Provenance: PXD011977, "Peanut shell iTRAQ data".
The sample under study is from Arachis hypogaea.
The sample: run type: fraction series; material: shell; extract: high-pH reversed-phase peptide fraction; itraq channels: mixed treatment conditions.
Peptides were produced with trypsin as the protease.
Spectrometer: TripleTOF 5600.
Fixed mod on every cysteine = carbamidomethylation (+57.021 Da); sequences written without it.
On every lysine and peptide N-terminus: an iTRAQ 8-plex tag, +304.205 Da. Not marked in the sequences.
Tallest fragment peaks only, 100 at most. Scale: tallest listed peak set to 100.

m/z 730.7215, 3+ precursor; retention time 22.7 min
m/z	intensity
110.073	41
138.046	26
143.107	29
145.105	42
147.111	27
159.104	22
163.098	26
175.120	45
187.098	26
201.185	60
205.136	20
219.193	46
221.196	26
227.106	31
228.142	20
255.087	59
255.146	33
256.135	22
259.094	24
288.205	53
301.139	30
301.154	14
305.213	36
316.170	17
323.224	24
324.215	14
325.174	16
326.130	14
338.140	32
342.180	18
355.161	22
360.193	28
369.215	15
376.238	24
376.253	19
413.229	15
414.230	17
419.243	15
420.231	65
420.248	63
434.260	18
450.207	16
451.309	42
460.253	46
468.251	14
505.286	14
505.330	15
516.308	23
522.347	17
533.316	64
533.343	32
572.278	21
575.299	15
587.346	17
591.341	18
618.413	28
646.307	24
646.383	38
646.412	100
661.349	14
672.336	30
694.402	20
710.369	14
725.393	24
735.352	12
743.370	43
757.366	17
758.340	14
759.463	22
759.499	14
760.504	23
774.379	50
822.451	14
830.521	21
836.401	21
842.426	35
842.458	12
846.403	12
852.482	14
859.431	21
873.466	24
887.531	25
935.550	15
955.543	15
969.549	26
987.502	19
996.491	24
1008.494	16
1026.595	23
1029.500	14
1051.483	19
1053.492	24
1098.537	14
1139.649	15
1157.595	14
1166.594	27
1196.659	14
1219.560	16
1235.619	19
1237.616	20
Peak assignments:
- y1 +R, 175.120
- y2 +L, 288.205
- y5 +NED, 646.307
- y6 +Q, 774.379
- y8 +NV, 987.502
- b1 +D, 420.248
- b2 +I, 533.316
- b3 +I, 646.412
- b4 +L, 759.499
- b5 +A, 830.521
- y6-NH3, 757.366
- y9-NH3, 1098.537
- a2, 505.330
- a3, 618.413
- whole tag, 305.213
Top hit: DIILAGTSQNVQNEDLR
Estimated confidence: near certain
Other possibilities: nothing close
Molecular formula: C85[13C]7H156N27[15N]O33
Precursor mass error: -7.7 ppm
Protein match: H15 domain-containing protein (Ahy_B05g075290, A0A444Z0V8)
Protein positions: 384-400
Order taken from the database: G6-Q9, N10-V11, N13-D15